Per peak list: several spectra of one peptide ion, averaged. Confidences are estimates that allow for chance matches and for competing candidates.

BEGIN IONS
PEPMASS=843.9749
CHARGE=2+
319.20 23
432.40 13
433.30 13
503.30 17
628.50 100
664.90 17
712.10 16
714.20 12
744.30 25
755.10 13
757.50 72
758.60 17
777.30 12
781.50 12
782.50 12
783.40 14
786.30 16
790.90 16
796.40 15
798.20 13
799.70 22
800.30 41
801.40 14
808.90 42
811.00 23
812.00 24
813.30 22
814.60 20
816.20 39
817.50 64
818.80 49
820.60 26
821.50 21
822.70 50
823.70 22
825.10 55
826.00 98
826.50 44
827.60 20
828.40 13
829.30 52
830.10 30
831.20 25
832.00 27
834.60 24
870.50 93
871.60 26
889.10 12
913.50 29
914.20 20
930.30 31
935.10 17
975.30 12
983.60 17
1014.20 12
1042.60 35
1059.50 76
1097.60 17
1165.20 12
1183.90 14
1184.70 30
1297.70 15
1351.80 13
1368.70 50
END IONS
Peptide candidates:
1. NFQLSNILEPVITAK, probability 0.99
Elemental formula: C77H127N19O23; Bonds covered: 9 of 14; From protein: Uncharacterized protein C24B11.07c (SPAC24B11.07c, Q09894); Position in protein: 97-111; Taxon: Schizosaccharomyces pombe; Order not shown by the fragments: N1-Q3, P10-V11, T13-K15
Matched peaks:
319.20 y3
432.40 y4
628.50 y6
757.50 y7
870.50 y8
983.60 y9
1097.60 y10
1184.70 y11
1297.70 y12
503.30 b4
817.50 b7
930.30 b8
1059.50 b9
1368.70 b12
913.50 b8-NH3
1351.80 b12-NH3
758.60 y7 M+1
871.60 y8 M+1

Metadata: Taxonomy: Schizosaccharomyces pombe. The technique used to fragment the peptides was CID. Fragment m/z values are accurate only to about 0.5.